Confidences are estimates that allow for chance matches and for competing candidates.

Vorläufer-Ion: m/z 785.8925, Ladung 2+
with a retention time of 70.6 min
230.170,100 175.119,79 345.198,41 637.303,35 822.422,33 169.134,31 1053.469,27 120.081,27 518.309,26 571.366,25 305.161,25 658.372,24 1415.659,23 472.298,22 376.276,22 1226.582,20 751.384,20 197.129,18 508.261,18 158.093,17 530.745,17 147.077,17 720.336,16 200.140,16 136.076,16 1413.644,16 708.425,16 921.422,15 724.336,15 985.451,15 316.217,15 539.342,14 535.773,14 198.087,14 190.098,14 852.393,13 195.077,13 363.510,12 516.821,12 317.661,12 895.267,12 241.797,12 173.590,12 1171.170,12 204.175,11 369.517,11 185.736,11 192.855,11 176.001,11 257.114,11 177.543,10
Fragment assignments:
m/z 175.119: y_1
m/z 518.309: y_4
m/z 1226.582: y_10
m/z 345.198: b_1
m/z 508.261: b_2
m/z 637.303: b_3
m/z 724.336: b_4
m/z 852.393: b_5
m/z 1053.469: b_7
m/z 158.093: y_1-NH3
m/z 305.161: y_2-NH3
m/z 921.422: b_6-H2O
m/z 120.081: immonium F
m/z 136.076: immonium Y
m/z 230.170: whole tag
Putative peptide: (tmt)-DYESQSNPVFR
Probability correct: 0.99
PTMs: a TMT 6/10/11-plex tag on the N-terminus; Theoretical neutral mass: 1569.7626 Da; Error: +5.0 ppm; Matched intensity: 45%; Protein match: Chloride channel CLIC-like protein 1 (Clcc1, Q99LI2); Precursor neutral mass: 1569.770 Da; Residues the ladder does not order: S6-N7, P8-F10

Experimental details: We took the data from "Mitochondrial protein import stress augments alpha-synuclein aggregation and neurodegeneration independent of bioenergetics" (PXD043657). The sample comes from Mus musculus. The sample: material: spinal cord, Triton X-100 insoluble fraction; extract: 0.5% Triton X-100 insoluble fraction. Protease for the digest: trypsin. The instrument used was Orbitrap Fusion Lumos.